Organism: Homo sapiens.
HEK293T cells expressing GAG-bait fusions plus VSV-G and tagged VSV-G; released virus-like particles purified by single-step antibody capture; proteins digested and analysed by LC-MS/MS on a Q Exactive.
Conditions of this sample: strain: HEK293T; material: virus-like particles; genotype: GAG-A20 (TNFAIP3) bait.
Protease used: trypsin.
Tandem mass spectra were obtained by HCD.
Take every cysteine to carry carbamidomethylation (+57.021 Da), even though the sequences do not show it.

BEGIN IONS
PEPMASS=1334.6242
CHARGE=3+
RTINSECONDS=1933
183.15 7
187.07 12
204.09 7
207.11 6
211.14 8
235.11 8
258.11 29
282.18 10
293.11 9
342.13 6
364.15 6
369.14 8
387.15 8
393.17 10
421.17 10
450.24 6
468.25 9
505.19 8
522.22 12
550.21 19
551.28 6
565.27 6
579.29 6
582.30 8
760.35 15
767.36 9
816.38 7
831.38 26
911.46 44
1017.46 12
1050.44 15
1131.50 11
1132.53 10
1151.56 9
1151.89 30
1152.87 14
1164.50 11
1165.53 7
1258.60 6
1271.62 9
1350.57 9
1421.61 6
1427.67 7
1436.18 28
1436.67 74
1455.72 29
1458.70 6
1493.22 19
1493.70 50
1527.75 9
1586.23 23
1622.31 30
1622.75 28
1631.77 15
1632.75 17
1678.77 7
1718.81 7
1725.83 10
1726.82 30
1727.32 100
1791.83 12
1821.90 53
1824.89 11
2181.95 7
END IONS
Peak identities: 450.24 -> y4, 551.28 -> y5 +T, 767.36 -> y7 +SE, 1271.62 -> y11, 1455.72 -> y13 +PS, 1821.90 -> y17, 911.46 -> y17++, 1258.60 -> y25++, 1436.18 -> y28++ +PEE, 1586.23 -> y30++ +WN, 1726.82 -> y33++ +PLA, 187.07 -> b2 +GE, 258.11 -> b3 +A, 421.17 -> b4 +Y, 550.21 -> b5 +E, 760.35 -> b7 +PL, 831.38 -> b8 +A, 1017.46 -> b9 +W, 1131.50 -> b10 +N, 579.29 -> y10-NH3++, 1427.67 -> y28-NH3++, 393.17 -> a4, 522.22 -> a5, 282.18 -> internal-PLA, 364.15 -> internal-EAY, 582.30 -> internal-PLAWN, 1436.67 -> y28++ iso1, 1727.32 -> y33++ iso1
Sequence: GEAYEPLAWNPEESTGGPHSAPPTAPSPFLFSETTAMK (90%)
Modifications: none
Chemical formula: C180H261N43O59S
Mass error: +1.1 ppm
Cleavages seen: 15 of 37
From protein: Tumor necrosis factor alpha-induced protein 3 (TNFAIP3, P21580)
Location: 440-477
Taxon: Homo sapiens